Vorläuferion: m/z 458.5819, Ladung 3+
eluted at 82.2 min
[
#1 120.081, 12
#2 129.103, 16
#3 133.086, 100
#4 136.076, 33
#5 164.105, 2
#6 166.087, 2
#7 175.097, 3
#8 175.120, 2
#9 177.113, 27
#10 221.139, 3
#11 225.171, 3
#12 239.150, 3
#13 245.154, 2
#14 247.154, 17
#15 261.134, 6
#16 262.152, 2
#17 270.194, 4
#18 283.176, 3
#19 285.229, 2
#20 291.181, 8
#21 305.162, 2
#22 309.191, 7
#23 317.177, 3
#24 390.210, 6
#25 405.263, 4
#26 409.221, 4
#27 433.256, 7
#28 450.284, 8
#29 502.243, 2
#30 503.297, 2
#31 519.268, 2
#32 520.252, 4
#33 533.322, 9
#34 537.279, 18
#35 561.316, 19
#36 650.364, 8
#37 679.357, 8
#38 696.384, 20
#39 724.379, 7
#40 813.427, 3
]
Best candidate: RIYQYIQSRF
P(correct): 99%
Mods: none | Error: -0.9 ppm | Bonds covered: 7 of 9 | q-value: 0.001 | Precursor neutral mass: 1372.724 Da | Residues the ladder does not order: R1-I2, S8-R9
Interpreted peaks: 120.081 [imm F] | 136.076 [imm Y] | 166.087 [y1] | 270.194 [b2] | 305.162 [y2-NH3] | 405.263 [a3] | 409.221 [y3] | 433.256 [b3] | 519.268 [y4-H2O] | 520.252 [y4-NH3] | 533.322 [a4] | 537.279 [y4] | 561.316 [b4] | 650.364 [y5] | 696.384 [a5] | 724.379 [b5] | 813.427 [y6]

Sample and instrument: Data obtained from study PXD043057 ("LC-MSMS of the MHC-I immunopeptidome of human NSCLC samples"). Organism(s): Homo sapiens. Conditions of this sample: material: lung tumor tissue; clinical group: non-small cell lung carcinoma; extract: MHC class I immunoprecipitation (W6/32), eluted peptides. Measurement was carried out with no protease digestion. Instrument = orbitrap.